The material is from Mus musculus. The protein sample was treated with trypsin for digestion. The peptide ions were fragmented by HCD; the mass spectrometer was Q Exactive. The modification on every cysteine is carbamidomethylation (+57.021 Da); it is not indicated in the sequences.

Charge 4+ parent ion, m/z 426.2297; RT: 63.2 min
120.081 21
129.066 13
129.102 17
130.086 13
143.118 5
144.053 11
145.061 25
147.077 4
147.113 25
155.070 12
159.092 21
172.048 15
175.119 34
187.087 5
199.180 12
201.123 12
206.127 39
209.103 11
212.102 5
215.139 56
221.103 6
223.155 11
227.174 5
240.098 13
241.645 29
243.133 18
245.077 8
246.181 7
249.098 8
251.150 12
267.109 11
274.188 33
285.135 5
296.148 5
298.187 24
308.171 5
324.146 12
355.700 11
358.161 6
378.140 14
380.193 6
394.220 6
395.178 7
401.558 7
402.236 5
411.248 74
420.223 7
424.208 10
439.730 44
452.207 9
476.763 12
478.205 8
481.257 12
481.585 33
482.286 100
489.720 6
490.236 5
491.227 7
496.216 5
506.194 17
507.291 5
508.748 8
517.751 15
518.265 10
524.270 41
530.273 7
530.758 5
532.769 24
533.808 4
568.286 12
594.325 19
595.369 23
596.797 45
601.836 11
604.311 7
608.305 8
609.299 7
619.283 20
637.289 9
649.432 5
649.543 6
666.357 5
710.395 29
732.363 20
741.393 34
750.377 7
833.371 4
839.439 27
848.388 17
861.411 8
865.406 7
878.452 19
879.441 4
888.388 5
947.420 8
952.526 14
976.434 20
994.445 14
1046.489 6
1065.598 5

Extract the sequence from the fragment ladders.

The 4+ precursor at m/z 426.2297 corresponds to a neutral mass of 1700.890 Da.

y series, reading in from the C-terminus, initial value water plus a proton (19.018):
y1 175.119: +156.101 = R
y2 274.188: +99.069 = V
y3 411.248: +137.060 = H
y4 482.286: +71.038 = A
y5 595.369: +113.083 = L/I
y6 710.395: +115.026 = D
y7 839.439: +129.044 = E
y8 952.526: +113.087 = L/I
y9 1065.598: +113.072 = L/I
What is left from the last y ion to MH+: 636.30 = a gap of unknown composition

b series | from N-terminus | start H+ (1.007):
b2 243.133: +242.126 = a gap consistent with E + L/I, or K + N
b? 637.289: +394.156 = a gap of unknown composition
b? 750.377: +113.088 = L/I

Sequence with mass gaps: (242.126 Da)(394.156 Da)LLEDLAHVR. L = Leu or Ile.

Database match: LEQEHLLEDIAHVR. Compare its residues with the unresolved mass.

242.126 Da is LE, whose residues add up to 242.127.
394.156 Da is QEH, whose residues add up to 394.160.
Its calculated mass is 1700.885 Da, and the precursor gives 1700.890.

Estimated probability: 0.99
Assigned peaks: y(4) 482.286, y(3) 411.248, a(2) 215.139, y(3)(2+) 206.127, y(1) 175.119, y(2) 274.188, y(4)(2+) 241.645, y(6) 710.395, y(7) 839.439, y(5)(2+) 298.187, y(5) 595.369, b(5)-18 619.283, b(6)-18 732.363, b(2) 243.133, y(8) 952.526, int. HL 251.150, y(8)(2+) 476.763, int. LL-28 199.180, int. EH 267.109, y(10)(2+) 601.836, int. AH 209.103, int. HL-28 223.155, y(6)(2+) 355.700, b(5) 637.289, int. ED 245.077, int. EH-18 249.098, b(6) 750.377, y(10)(3+) 401.558, y(13)(3+) 530.273, a(5) 609.299, y(7)(2+) 420.223, y(3)-17 394.220, int. EHL 380.193, int. LED 358.161, y(9) 1065.598, int. LL 227.174, int. AHV 308.171, y(11)(2+) 666.357
Probably co-isolated: SGAWHFSFNVK [z=3] - b(2) 145.061, y(1) 147.113, y(2) 246.181, y(4) 507.291, y(5) 594.325, y(6) 741.393, y(7) 878.452